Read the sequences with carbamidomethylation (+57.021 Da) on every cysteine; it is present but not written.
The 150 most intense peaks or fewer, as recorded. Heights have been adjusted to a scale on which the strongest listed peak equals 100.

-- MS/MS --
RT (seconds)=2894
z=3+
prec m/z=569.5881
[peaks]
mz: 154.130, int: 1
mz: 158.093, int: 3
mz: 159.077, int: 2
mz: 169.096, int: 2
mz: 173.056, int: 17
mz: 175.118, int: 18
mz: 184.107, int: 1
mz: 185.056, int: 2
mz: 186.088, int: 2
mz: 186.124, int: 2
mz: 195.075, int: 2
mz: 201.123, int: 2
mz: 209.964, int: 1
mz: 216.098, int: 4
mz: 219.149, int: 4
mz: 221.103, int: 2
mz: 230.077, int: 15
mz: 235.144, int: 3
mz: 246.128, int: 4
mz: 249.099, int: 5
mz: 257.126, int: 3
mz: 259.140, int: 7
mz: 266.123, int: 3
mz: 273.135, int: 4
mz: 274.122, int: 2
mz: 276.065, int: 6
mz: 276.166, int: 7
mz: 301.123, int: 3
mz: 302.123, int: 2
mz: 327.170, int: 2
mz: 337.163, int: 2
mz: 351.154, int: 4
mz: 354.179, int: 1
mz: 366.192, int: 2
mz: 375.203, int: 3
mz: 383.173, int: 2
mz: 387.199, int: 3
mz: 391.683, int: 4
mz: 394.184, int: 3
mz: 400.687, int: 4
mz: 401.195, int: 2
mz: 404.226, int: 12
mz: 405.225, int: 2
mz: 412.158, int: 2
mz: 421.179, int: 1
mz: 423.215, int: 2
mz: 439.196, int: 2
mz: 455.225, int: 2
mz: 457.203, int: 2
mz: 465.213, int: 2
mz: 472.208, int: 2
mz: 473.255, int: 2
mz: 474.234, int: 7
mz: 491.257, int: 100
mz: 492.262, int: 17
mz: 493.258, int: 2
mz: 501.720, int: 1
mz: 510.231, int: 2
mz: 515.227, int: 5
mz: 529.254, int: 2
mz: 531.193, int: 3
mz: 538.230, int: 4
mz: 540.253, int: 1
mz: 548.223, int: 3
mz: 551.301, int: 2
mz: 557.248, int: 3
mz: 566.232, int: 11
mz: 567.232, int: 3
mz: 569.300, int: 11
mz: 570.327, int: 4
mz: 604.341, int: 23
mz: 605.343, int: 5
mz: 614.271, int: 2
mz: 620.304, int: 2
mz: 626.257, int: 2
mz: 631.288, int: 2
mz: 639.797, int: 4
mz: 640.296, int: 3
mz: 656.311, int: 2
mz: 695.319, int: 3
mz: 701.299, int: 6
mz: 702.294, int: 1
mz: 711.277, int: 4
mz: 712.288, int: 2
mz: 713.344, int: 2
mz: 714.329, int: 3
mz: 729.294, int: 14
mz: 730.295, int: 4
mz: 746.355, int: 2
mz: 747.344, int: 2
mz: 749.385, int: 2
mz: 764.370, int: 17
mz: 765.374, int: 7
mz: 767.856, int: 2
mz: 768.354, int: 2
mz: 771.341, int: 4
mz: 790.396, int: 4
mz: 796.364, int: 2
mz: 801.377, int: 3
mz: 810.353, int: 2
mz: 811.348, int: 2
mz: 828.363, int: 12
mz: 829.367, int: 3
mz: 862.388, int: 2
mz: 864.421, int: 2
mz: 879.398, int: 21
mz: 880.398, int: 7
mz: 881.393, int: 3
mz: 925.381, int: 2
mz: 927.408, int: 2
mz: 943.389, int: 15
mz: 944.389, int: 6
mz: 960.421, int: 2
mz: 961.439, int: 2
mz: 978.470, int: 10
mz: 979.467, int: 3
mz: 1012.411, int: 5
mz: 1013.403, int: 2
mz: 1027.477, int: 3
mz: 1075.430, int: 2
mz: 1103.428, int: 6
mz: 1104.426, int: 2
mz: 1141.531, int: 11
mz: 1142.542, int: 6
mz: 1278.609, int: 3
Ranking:
#1 DGGAQHYVDCISQTR, probability 0.99
PTMs: only the fixed ones | Theoretical neutral mass: 1705.7478 Da | Explained intensity: 74% | Bonds covered: 13 of 14 | Protein match: Lipoyl synthase (lipA, Q1LSC9) | Species: Cupriavidus metallidurans | Stretches of unproven order: A4-Q5
What each peak is:
158.09  y1-NH3
173.06  b2
175.12  y1
186.09  internal-GGA
201.12  internal-IS
216.10  internal-SQ
230.08  b3
246.13  internal-CI-CO
257.13  internal-GAQ
259.14  y2-NH3
266.12  internal-QH
274.12  internal-CI
276.07  internal-DC
276.17  y2
337.16  internal-AQH
387.20  y3-NH3
394.18  internal-GAQH
404.23  y3
405.23  y3 iso1
474.23  y4-NH3
491.26  y4
492.26  y4 iso1
515.23  internal-HYVD
548.22  b6-H2O
566.23  b6
567.23  b6 iso1
604.34  y5
605.34  y5 iso1
631.29  y10-NH3^2+
639.80  y10^2+
640.30  y10^2+ iso1
695.32  y11-NH3^2+
701.30  a7
711.28  b7-H2O
729.29  b7
730.30  b7 iso1
746.36  y6-H2O
747.34  y6-NH3
764.37  y6
765.37  y6 iso1
767.86  y13^2+
768.35  y13^2+ iso1
796.36  y14^2+
810.35  b8-H2O
828.36  b8
829.37  b8 iso1
879.40  y7
880.40  y7 iso1
925.38  b9-H2O
943.39  b9
944.39  b9 iso1
961.44  y8-NH3
978.47  y8
979.47  y8 iso1
1075.43  a10
1103.43  b10
1104.43  b10 iso1
1141.53  y9
1142.54  y9 iso1

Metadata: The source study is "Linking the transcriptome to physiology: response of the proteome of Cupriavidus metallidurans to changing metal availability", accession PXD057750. The sample was obtained from Cupriavidus metallidurans CH34. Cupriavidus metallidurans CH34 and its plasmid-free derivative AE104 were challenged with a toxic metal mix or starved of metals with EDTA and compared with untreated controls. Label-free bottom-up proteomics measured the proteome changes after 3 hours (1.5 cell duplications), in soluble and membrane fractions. Experimental condition: medium: Tris-buffered mineral salt medium with sodium gluconate. Protease: trypsin. Data were collected with HCD fragmentation on Orbitrap Exploris 480.